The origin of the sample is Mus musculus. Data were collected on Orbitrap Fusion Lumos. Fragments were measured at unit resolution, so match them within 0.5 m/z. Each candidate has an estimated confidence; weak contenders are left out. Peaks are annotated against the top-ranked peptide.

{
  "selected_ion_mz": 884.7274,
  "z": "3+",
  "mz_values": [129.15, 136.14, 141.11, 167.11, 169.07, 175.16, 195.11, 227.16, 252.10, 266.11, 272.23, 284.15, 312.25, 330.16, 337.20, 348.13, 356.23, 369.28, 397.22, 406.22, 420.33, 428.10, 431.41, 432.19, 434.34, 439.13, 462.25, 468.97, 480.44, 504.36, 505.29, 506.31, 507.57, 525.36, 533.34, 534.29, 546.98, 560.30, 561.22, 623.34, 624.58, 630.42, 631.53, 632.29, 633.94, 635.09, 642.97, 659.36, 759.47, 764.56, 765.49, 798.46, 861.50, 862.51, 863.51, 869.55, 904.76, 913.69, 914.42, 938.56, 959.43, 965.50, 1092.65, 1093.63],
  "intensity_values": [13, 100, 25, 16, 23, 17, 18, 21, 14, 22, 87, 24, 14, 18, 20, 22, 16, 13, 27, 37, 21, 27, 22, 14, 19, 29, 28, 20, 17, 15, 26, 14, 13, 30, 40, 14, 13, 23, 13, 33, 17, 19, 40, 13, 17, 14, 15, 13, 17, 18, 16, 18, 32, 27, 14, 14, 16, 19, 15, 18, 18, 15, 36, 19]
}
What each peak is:
141.11 a2
169.07 b2
175.16 y1
266.11 b3
272.23 y2
312.25 y5 2+
420.33 b5
439.13 y3
480.44 y9 2+
525.36 y5-H3PO4
533.34 b6
534.29 b6 isotope
546.98 b13-H3PO4 2+
623.34 y5
630.42 b7
798.46 b9 or b18-H3PO4 2+
861.50 y9-H3PO4
869.55 b10
938.56 b11-H3PO4
959.43 y9
1092.65 b13-H3PO4
1093.63 b13-H3PO4 isotope
Suggested sequence: APPGPLPPAAS[Phospho]PGPPAAS[Phospho]PPAAPSS[Phospho]PR
Confidence: 0.95
Other contenders: APPGPLPPAAS[Phospho]PGPPAAS[Phospho]PPAAPS[Phospho]SPR, 0.05
Molecular formula: C109H173N30O41P3; Error: +0.6 ppm; Intensity explained: 39%; Taxon: Mus musculus